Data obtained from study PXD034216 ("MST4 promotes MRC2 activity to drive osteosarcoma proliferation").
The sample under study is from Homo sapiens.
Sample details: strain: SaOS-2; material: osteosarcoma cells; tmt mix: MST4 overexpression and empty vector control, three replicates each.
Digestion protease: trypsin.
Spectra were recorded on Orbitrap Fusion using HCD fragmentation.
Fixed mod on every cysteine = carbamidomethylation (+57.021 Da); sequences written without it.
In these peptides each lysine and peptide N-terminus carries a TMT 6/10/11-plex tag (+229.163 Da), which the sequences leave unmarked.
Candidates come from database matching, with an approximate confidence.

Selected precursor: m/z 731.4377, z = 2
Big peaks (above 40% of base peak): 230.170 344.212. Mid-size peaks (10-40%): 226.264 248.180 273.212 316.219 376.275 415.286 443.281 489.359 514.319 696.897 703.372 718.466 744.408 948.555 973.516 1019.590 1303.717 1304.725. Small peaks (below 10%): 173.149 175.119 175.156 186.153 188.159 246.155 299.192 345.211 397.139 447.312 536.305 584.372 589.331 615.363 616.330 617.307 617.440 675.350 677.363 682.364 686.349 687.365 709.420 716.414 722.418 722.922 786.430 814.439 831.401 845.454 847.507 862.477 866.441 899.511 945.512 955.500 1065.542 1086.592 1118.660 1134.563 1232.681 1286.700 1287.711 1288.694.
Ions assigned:
ion	m/z
intact tag	230.170
a1	316.219
b1	344.212
y1	376.275
a2	415.286
b2	443.281
y2	489.359
b3	514.319
b4	615.363
a5	716.414
y4	718.466
parent-NH3²⁺	722.922
b5	744.408
b6	845.454
y5	847.507
a7	945.512
y6	948.555
b7-H2O	955.500
b7	973.516
y7	1019.590
b8	1086.592
y8	1118.660
Proposed peptide: NVATETQLK
Estimated confidence: confident
Also possible: none
PTMs: only the fixed ones
Molecular formula: C58[13C]8H114N14[15N]2O20
Calculated mass: 1460.8604 Da
Error: +0.3 ppm
Protein match: Ligand-dependent nuclear receptor-interacting factor 1 (LRIF1, Q5T3J3)
Protein's organism: Homo sapiens
Residues whose order the peaks leave open: none